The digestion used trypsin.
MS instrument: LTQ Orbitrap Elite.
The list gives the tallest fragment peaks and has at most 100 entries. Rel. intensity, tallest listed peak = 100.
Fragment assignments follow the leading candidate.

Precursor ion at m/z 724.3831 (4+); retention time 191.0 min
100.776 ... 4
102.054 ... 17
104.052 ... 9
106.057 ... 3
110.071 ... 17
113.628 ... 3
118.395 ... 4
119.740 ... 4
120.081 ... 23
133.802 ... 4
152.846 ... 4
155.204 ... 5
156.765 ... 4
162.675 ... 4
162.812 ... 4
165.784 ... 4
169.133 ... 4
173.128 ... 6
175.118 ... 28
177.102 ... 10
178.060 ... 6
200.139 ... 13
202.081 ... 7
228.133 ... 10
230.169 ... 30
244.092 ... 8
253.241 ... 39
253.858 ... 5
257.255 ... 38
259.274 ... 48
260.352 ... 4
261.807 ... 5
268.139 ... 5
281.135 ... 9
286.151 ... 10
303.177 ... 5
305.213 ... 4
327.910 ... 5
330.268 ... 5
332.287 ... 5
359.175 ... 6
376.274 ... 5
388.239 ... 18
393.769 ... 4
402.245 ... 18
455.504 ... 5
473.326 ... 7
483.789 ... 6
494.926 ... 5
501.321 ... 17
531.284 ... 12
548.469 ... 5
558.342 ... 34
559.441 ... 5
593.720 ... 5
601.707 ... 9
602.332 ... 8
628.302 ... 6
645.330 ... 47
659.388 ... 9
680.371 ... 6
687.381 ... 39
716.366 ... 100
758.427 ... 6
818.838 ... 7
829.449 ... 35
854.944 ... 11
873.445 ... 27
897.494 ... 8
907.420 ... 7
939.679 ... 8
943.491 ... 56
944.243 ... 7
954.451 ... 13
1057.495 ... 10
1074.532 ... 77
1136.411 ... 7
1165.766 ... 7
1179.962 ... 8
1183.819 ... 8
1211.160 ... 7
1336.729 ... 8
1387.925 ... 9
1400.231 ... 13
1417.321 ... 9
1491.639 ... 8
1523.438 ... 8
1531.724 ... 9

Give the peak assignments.
y6: 716.366
y9: 1074.532
y8: 943.491
y5: 645.330
b5: 687.381
y7: 829.449
b4: 558.342
cleaved tag: 230.169
y1: 175.118
b7: 873.445
F immonium: 120.081
b2: 388.239
y3: 402.245
E immonium: 102.054
b3: 501.321
int NL-28: 200.139
y4: 531.284
y9-17: 1057.495
y2-17: 286.151
int NL: 228.133
a5: 659.388
M immonium: 104.052
int NE: 244.092
int DK[TMT6plex]E: 602.332
a3: 473.326
int NS: 202.081
int IMN: 359.175
y5-17: 628.302
b9^2+: 680.371
b6: 758.427
y2: 303.177

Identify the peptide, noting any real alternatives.
[TMT6plex]-GTLGEADK[TMT6plex]EFNSIMNLANEVQR (prob. 0.99)

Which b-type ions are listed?
b2, b3, b4, b5, b6, b7 and b9.

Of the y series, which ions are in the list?
y1, y2, y3, y4, y5, y6, y7, y8 and y9.

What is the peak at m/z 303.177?
The ion y2 accounts for m/z 303.177: the last 2 residues (QR), charge 1+.

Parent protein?
Actinin alpha (MGAL_10B074205, A0A8B6H3U1), residues 366 to 387.